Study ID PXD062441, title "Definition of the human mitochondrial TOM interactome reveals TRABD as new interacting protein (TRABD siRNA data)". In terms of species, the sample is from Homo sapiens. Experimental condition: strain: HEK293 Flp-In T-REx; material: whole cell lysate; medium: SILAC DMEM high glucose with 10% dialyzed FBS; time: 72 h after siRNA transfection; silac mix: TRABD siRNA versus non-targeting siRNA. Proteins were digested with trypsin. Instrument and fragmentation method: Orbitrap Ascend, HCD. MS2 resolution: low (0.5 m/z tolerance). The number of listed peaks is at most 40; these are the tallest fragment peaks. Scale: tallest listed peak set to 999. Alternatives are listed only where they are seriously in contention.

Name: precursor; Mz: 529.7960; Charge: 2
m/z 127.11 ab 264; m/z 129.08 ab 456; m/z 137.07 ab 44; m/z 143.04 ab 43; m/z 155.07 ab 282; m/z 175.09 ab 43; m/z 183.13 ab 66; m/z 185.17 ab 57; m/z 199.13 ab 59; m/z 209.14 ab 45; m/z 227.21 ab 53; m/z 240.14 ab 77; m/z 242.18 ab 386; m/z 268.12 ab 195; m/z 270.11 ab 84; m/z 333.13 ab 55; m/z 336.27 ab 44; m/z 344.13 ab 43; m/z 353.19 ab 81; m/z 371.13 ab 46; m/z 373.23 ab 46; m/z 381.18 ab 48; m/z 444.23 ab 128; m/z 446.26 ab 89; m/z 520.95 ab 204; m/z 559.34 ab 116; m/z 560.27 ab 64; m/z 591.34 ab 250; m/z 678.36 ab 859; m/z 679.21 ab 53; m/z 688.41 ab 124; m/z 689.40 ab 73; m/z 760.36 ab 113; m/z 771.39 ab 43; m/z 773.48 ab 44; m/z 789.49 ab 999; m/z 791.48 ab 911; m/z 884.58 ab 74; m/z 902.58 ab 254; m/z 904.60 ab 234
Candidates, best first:
- GPILSFASTR(+10.01)	99%
Mods: a heavy SILAC label on R10
Elemental formula: C41[13C]6H77N9[15N]4O14
Mass error: -2.0 ppm
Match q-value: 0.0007
Taxon: Homo sapiens
Measured neutral mass: 1057.577 Da
Residues the ladder does not order: G1-P2, S8-T9
Fragment matches:
mz,ion
127.11,a2
137.07,b2-H2O
155.07,b2
185.17,y1
240.14,a3
268.12,b3
353.19,a4
373.23,y3
381.18,b4
444.23,y4
520.95,precursor-H2O 2+
591.34,y5
678.36,y6
679.21,y6 isotope
791.48,y7
904.60,y8